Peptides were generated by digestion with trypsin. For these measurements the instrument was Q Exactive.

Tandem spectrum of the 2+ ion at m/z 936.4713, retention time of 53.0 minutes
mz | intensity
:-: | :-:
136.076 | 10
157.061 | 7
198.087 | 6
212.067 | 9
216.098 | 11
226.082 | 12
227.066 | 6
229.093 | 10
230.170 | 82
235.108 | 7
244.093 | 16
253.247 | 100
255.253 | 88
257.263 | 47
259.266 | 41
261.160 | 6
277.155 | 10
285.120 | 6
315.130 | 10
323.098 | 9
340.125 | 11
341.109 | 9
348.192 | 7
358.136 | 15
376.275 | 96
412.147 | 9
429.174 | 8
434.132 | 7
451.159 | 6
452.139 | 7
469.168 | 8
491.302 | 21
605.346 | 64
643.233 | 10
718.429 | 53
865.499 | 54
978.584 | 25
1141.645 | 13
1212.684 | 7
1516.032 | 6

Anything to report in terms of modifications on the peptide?
Yes, as follows: a TMT 6/10/11-plex tag on K14.

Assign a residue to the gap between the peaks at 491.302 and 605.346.
Peak-to-peak difference 114.044; matches asparagine (N), residue mass 114.043.

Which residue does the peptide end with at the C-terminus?
Lysine, i.e. K.

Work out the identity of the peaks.
136.076 = immonium Y; 157.061 = b2-H2O; 230.170 = whole tag; 285.120 = b3-H2O; 315.130 = int. NEA; 340.125 = int. NNE-H2O; 348.192 = int. AYL; 358.136 = int. NNE; 376.275 = y1; 429.174 = int. NNEA; 491.302 = y2; 605.346 = y3; 643.233 = b6-NH3; 718.429 = y4; 865.499 = y5; 978.584 = y6; 1141.645 = y7; 1212.684 = y8

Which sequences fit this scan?
SSQNNEAYLFINDK(tmt) (very high, 99%)

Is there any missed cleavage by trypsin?
No, none.

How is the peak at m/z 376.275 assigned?
m/z 376.275: y1, the last residue (K), charge 1+.

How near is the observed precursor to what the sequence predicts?
The m/z should be 936.4705 in theory, so the error is +0.9 ppm.